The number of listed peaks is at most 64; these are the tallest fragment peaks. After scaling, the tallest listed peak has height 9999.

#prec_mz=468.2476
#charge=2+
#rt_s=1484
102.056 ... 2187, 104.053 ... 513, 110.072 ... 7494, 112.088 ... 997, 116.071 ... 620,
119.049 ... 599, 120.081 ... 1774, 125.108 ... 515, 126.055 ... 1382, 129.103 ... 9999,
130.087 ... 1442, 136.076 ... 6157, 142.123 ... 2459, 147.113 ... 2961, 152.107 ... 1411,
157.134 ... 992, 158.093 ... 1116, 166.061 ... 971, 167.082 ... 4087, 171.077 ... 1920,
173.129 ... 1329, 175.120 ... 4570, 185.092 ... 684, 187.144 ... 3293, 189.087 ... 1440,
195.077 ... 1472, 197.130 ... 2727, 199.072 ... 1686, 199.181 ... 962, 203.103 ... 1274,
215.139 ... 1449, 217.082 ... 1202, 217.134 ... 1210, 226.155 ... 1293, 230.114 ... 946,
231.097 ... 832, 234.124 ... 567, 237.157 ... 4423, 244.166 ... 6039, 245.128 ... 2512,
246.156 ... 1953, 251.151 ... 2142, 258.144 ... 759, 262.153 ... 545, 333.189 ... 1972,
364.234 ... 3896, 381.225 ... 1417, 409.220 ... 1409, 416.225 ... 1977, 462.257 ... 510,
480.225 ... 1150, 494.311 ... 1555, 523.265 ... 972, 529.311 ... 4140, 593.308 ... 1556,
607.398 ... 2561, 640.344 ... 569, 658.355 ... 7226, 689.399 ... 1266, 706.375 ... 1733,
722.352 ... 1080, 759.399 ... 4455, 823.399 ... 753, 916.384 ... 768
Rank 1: TQPFVSEK (probable, 90%)
Modified residues: none
Formula: C42H66N10O14
Calculated mass: 934.4760 Da
Share of listed intensity explained: 16%
Bonds covered: 3 of 7
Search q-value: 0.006
Source protein: Mannose-6-phosphate isomerase, class I (HMPREF9195_01521, A0AA87NPE6)
Residues: 10-17
Observed mass: 934.481 Da
Fragment matches:
147.113	y(1)
462.257	y(4)
706.375	y(6)
230.114	b(2)
129.103	y(1)-H2O
130.087	y(1)-NH3
258.144	y(2)-H2O
102.056	imm E
120.081	imm F

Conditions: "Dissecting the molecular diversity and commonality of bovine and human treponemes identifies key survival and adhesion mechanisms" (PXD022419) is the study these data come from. The sample: material: cell pellet. The proteins had been digested by trypsin. The measurements were made on Q Exactive.